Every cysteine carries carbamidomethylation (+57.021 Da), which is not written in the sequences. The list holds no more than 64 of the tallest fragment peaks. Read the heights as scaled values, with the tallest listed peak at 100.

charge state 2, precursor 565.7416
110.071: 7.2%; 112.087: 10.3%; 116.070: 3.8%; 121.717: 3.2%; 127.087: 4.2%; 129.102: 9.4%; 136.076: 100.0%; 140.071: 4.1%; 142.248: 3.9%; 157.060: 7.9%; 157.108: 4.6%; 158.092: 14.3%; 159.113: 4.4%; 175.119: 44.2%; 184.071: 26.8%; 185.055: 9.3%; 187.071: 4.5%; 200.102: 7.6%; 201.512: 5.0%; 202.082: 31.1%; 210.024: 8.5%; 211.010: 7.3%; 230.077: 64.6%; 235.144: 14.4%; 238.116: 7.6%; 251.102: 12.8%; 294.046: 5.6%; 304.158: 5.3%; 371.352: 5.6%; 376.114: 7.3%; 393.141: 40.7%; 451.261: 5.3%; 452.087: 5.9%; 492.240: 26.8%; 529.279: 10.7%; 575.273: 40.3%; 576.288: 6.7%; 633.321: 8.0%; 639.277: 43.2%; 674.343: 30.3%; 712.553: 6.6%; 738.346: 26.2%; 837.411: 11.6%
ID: NDYVM[Oxidation]STER
P(correct): 99%
Alternative assignments: n/a
Formula: C45H71N13O19S
Precursor error: -2.1 ppm
Intensity explained: 71%
Species: Synechococcus elongatus
Peptide ends: one end was not made by the enzyme
Residues the ladder does not order: N1-D2, S6-T7
Peak annotations: 112.087 immonium R-NH3 | 136.076 immonium Y | 157.108 y1-H2O | 158.092 y1-NH3 | 175.119 y1 | 202.082 a2 | 230.077 b2 | 304.158 y2 | 376.114 b3-NH3 | 393.141 b3 | 492.240 y4 | 575.273 y5-CH4SO | 639.277 y5 | 674.343 y6-CH4SO | 738.346 y6 | 837.411 y7-CH4SO

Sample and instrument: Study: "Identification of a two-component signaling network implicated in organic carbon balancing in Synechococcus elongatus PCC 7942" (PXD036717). Sample origin: Synechococcus elongatus PCC 7942 = FACHB-805. The digestion used trypsin. Measurements were performed with Q Exactive as the instrument. The software merged each recognised isotope cluster into one peak at charge 1.